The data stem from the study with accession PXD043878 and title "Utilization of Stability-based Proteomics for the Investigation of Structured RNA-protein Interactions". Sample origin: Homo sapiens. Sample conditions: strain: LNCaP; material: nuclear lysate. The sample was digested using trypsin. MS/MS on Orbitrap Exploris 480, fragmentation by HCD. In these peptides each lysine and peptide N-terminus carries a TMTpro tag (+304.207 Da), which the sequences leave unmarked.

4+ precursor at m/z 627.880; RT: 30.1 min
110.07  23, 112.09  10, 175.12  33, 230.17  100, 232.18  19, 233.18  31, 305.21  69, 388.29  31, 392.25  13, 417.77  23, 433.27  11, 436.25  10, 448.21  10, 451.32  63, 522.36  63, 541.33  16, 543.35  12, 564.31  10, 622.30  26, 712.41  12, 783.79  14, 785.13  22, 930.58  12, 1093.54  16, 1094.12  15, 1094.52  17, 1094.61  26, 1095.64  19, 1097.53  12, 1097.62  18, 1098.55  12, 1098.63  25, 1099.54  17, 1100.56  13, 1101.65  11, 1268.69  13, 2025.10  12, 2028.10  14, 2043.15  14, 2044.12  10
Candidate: SQKEINDMKAK
Posterior probability: 0.99
Modifications: only the fixed ones; Intensity explained: 28%; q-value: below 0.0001; From protein: Cytoskeleton-associated protein 4 (CKAP4, Q07065); Order not shown by the fragments: Q2-E4, I5-D7, M8-K9
Ions assigned: {"305.21": "cleaved tag", "392.25": "b1", "451.32": "y1", "522.36": "y2", "541.33": "b4(2+)", "543.35": "y4(2+)", "712.41": "b7(2+)"}